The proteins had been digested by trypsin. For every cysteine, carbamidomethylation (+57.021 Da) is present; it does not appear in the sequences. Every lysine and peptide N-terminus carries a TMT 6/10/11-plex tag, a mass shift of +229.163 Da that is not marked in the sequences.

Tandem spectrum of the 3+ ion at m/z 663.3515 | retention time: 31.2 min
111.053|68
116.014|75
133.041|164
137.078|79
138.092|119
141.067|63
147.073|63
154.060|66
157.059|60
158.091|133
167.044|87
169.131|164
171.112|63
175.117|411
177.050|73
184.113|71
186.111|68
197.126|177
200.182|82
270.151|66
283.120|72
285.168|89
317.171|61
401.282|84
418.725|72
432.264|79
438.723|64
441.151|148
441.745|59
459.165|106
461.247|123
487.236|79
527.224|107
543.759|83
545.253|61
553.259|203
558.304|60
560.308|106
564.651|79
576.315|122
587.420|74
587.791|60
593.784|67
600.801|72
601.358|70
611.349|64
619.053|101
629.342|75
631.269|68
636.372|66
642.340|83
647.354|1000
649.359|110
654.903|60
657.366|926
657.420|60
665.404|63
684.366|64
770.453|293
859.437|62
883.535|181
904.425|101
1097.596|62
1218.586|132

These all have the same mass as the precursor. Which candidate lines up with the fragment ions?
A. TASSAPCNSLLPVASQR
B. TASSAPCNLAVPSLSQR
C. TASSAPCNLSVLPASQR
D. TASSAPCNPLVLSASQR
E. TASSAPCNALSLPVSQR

Option: A; peptide: TASSAPCNSLLPVASQR. For the b and y ions, the match counts are 10 for A, 4 for B, 8 for C, 5 for D and 4 for E.

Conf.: 99%
Matched peaks: {"175.117": "y1+", "461.247": "y4+", "560.308": "y5+", "657.366": "y6+", "770.453": "y7+", "883.535": "y8+", "576.315": "b4+", "647.354": "b5+", "904.425": "b7+", "1218.586": "b10+", "158.091": "y1-NH3+", "285.168": "y2-H2O+", "558.304": "b4-H2O+", "629.342": "b5-H2O+", "169.131": "int. PV-CO", "171.112": "int. VA", "197.126": "int. PV", "459.165": "int. PCNS", "133.041": "C(cam) immonium"}